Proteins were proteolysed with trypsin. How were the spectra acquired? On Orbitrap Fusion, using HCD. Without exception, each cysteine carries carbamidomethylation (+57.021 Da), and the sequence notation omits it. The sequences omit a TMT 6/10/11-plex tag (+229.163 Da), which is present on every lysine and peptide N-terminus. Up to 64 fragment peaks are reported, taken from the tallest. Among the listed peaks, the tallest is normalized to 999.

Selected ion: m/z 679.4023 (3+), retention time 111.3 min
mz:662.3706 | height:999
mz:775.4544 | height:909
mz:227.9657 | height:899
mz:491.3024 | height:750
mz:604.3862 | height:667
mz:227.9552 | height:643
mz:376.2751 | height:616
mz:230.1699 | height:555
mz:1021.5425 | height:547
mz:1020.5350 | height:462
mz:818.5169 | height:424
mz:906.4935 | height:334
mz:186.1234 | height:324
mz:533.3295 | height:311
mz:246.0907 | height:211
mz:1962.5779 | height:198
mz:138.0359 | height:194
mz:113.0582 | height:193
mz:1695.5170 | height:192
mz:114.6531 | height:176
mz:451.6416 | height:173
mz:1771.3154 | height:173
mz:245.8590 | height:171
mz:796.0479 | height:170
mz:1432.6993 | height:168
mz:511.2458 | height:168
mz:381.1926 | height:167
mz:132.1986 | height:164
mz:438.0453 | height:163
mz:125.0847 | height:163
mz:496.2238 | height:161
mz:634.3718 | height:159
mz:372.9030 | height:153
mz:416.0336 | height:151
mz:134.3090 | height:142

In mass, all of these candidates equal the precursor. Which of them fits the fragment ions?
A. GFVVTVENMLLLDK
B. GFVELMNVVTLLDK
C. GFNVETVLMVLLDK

Option B. Matched b and y ion counts: 4 for A, 9 for B and 3 for C.

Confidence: 99%
Ion assignments:
m/z 662.3706: b4
m/z 775.4544: b5
m/z 491.3024: y2
m/z 604.3862: y3
m/z 376.2751: y1
m/z 230.1699: cleaved tag
m/z 1021.5425: b7 M+1
m/z 1020.5350: b7
m/z 818.5169: y5
m/z 906.4935: b6
m/z 533.3295: b3
m/z 246.0907: internal MN
m/z 634.3718: a4